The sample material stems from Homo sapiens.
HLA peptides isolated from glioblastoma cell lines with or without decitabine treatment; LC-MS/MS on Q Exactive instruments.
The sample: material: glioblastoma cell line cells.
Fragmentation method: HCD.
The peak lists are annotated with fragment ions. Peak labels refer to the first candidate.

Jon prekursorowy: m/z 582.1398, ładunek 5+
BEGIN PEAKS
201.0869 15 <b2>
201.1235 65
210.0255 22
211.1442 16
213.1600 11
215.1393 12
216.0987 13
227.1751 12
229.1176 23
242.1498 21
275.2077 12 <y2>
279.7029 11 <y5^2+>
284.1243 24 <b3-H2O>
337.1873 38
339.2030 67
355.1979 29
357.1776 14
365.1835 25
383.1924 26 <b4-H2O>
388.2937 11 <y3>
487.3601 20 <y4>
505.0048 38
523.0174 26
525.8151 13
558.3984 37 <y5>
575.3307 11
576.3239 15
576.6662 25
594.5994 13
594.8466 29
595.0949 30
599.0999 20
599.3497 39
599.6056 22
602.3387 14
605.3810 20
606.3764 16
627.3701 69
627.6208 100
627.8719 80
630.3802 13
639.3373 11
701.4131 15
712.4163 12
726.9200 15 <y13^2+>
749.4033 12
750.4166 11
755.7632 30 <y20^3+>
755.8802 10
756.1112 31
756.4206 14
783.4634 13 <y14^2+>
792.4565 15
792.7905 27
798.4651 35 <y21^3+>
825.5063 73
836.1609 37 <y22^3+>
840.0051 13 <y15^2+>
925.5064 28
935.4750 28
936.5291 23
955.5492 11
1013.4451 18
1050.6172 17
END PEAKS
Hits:
* EATVIQDLKTELLQRPGIEDVAVLKK (probable)
Mods: none
Monoisotopic mass: 2905.6488 Da
Precursor error: +4.7 ppm
Bond coverage: 11 of 25
Protein: Early endosome antigen 1 (EEA1, Q15075)
Protein positions: 203-228
Protein's organism: Homo sapiens
Precursor neutral mass: 2905.663 Da
Order not shown by the fragments: E1-A2, T3-V4, D7-E11, Q14-V21